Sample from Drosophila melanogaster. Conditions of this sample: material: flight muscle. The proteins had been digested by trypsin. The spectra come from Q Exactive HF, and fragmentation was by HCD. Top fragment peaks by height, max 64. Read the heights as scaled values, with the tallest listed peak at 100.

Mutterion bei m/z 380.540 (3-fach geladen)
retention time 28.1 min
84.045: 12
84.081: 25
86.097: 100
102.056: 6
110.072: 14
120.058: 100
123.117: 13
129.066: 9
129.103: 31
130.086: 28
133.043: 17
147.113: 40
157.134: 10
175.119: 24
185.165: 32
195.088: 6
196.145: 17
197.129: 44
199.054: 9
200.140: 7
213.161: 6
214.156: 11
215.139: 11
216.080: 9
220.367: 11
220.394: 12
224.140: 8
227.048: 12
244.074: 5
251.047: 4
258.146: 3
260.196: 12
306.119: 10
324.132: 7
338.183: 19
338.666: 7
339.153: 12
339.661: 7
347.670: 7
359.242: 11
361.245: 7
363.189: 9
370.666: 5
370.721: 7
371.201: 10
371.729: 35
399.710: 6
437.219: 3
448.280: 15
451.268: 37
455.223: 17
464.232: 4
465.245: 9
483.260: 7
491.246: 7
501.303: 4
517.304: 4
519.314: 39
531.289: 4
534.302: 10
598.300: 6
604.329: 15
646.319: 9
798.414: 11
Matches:
- VIEGHLQSEK, probability 0.99
Modifications: none | Elemental formula: C49H82N14O17 | Matched intensity: 39% | Backbone bonds with an ion: 7 of 9 | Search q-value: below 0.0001 | Residues the ladder does not order: V1-I2, S8-E9
Matched peaks: imm E-H2O 84.045, imm K-NH3 84.081, imm L/I 86.097, imm E 102.056, imm H 110.072, y(1)-H2O 129.103, y(1)-NH3 130.086, y(1) 147.113, a(2) 185.165, b(2) 213.161, y(2)-H2O 258.146, internal-EGH-H2O 306.119, internal-EGH 324.132, y(3) 363.189, y(6)++ 371.201, y(7)++ 399.710, internal-IEGH 437.219, y(8)-H2O++ 455.223, y(8)++ 464.232, y(4) 491.246, y(5) 604.329, y(7) 798.414